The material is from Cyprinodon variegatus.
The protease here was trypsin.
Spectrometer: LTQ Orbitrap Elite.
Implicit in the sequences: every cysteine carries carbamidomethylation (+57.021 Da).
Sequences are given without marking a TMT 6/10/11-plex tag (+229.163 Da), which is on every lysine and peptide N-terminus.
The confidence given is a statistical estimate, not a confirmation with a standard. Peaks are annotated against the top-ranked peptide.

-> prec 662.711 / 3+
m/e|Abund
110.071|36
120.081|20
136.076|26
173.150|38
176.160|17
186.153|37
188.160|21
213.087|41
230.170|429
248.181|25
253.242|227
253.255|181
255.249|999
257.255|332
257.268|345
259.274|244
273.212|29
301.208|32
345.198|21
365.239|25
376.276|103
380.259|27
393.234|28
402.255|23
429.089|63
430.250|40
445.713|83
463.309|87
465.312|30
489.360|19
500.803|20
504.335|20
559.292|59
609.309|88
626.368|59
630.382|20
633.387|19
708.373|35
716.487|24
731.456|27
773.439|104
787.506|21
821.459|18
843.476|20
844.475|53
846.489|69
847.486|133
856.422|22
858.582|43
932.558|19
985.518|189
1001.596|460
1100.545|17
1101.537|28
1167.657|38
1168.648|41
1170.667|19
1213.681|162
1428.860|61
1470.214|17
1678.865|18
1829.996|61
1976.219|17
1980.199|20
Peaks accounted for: 376.276 y1 +K, 463.309 y2 +S, 626.368 y3 +Y, 773.439 y4 +F, 985.518 y6 +PD, 1100.545 y7 +D, 301.208 b1 +A, 430.250 b2 +E, 787.506 b3 +K, 1001.596 b5 +VD, 1213.681 b7 +PD, 273.212 a1, 402.255 a2, 120.081 immonium F, 136.076 immonium Y, 230.170 whole tag
Peptide call: AEKVDPDFYSK
How sure: 99%
Other candidates: -
Modified residues: only the fixed ones
Molecular formula: C83[13C]12H147N16[15N]3O26
Calculated mass: 1985.1078 Da
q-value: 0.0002
Protein match: Regulator of microtubule dynamics protein 1 (A0A3Q2DIT2)
Position in protein: 249-259
Species: Cyprinodon variegatus
Measured neutral mass: 1985.111 Da